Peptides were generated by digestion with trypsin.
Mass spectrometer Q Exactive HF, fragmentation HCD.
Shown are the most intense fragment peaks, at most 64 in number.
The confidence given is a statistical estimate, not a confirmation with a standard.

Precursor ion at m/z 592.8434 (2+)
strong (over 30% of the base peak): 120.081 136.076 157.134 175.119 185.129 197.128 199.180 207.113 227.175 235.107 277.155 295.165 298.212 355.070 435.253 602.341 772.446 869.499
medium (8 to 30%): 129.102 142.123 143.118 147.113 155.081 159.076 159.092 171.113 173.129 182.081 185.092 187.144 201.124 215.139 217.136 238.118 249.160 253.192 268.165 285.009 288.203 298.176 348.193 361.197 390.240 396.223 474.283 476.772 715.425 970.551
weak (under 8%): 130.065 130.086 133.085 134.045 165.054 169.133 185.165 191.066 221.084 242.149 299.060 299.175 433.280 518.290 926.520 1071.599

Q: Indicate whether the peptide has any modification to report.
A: No, nothing to report.

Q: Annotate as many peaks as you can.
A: 869.499 is y7, 197.128 is b2-H2O, 435.253 is y7++, 772.446 is y6, 602.341 is y4, 175.119 is y1, 187.144 is a2, 215.139 is b2, 715.425 is y5, 298.176 is b3-H2O, 476.772 is y8-H2O++, 970.551 is y8, 361.197 is y2, 474.283 is y3, 268.165 is int(PGI), 159.092 is immonium W, 396.223 is int(PGIQ), 1071.599 is y9

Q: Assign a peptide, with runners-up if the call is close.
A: ITTPGIQIWR (99%)

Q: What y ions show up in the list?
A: y1, y2, y3, y4, y5, y6, y7, y8 and y9.

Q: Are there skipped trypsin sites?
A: No missed sites.

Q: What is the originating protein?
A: Villin-1 (Vil1, Q62468), residues 14 to 23.

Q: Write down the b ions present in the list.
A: b2.